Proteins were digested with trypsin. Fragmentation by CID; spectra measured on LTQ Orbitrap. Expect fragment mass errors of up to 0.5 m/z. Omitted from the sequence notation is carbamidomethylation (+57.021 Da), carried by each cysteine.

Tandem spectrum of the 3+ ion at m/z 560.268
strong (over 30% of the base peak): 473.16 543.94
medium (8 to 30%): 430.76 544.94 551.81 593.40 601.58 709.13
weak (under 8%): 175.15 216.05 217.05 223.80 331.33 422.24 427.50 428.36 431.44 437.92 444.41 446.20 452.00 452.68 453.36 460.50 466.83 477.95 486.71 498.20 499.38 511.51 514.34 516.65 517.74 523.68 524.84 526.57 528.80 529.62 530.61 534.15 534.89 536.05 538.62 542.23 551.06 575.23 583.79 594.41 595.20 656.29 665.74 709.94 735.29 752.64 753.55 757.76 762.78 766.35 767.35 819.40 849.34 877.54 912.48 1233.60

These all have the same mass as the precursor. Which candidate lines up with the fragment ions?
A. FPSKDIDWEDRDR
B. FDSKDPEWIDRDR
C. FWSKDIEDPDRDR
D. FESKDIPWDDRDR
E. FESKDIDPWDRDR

Option B, FDSKDPEWIDRDR. Count the b and y ions that match: 8 for A, 14 for B, 9 for C, 8 for D and 9 for E.

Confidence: 99%
Assignments: 446.20 is y3, 430.76 is y6++, 543.94 is y8++, 601.58 is y9++, 665.74 is y10++, 709.13 is y11++, 473.16 is y11+++, 511.51 is y12+++, 593.40 is b5, 819.40 is b7, 428.36 is y3-H2O, 575.23 is b5-H2O, 594.41 is b5 13C